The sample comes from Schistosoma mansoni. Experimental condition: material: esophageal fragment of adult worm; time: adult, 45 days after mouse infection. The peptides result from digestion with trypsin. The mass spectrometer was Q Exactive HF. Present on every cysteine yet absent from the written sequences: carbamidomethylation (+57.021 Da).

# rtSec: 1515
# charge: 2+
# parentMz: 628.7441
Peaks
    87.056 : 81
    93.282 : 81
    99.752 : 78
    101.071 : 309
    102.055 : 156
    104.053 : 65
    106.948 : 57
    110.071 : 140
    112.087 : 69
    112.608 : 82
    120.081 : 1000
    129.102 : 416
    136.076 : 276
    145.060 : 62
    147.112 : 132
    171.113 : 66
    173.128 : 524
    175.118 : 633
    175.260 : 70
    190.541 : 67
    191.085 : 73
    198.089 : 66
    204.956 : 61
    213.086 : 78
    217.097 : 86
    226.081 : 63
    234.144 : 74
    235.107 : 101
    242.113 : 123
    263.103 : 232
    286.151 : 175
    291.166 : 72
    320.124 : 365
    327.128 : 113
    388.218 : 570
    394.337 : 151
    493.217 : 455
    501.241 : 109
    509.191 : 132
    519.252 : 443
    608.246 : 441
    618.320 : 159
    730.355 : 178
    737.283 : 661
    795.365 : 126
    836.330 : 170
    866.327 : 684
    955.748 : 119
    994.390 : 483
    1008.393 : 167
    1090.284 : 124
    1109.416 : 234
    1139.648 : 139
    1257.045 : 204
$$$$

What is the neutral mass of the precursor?
Applying (m/z − 1.00728) × 2 yields 1255.474 Da.

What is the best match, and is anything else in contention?
FDGAEEDACSR
P(correct): 0.99

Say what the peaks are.
102.055 → Imm-E
112.087 → Imm-R-NH3
120.081 → Imm-F
175.118 → y1+
235.107 → a2+
263.103 → b2+
320.124 → b3+
493.217 → y4+
608.246 → y5+
737.283 → y6+
866.327 → y7+
994.390 → y9+
1109.416 → y10+

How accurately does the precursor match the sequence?
With a calculated m/z of 628.7460, the error comes to -3.1 ppm.